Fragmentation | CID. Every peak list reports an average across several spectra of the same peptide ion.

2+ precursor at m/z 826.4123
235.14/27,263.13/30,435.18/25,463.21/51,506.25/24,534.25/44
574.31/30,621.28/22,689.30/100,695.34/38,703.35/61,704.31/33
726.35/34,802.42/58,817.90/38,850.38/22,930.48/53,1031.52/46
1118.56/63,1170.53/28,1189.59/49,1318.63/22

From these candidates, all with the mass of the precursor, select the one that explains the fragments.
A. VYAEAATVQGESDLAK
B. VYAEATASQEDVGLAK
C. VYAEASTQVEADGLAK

Best fit: C
Match counts for b and y ions: 7 for A, 7 for B and 14 for C.

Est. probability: 99%
Labelled peaks: y6 = 574.31, y7 = 703.35, y8 = 802.42, y9 = 930.48, y10 = 1031.52, y11 = 1118.56, y12 = 1189.59, y13 = 1318.63, y14^2+ = 695.34, b2 = 263.13, b4 = 463.21, b5 = 534.25, b6 = 621.28, b8 = 850.38, b7-18 = 704.31, a2 = 235.14, a5 = 506.25, YAEA internal = 435.18